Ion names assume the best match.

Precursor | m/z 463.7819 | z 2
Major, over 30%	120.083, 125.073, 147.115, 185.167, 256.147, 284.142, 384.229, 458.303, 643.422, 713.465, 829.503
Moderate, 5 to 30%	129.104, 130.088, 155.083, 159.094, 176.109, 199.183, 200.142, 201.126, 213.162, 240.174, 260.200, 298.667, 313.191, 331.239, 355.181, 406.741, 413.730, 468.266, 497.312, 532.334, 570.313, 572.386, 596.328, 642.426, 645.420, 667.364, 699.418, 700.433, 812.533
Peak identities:
ion	m/z
y1 +K	147.115
y2 +I	260.200
y3 +A	331.239
y5 +LQ	572.386
y6 +A	643.422
y7 +W	829.503
b2 +PW	284.142
b3 +A	355.181
b4 +L	468.266
b5 +Q	596.328
b6 +A	667.364
y1-H2O	129.104
y1-NH3	130.088
y7-NH3++	406.741
a2	256.147
int(ALQ)	313.191
int(ALQA)	384.229
immonium W	159.094
Possible identities:
1. PWALQAIK, 0.99
Chemical formula: C45H71N11O10
Share of listed intensity explained: 58%
Bonds covered: 7 of 7
Protein: Aldehyde-alcohol dehydrogenase (adhE, A0AB35G039)
Neutral mass: 925.549 Da
Order taken from the database: none

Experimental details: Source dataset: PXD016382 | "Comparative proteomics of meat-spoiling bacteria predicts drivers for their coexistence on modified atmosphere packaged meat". The sample: material: bacterial cells; medium: meat simulation medium; time: exponential growth phase. Digested with trypsin. Instrument and fragmentation method: Q Exactive HF-X, HCD.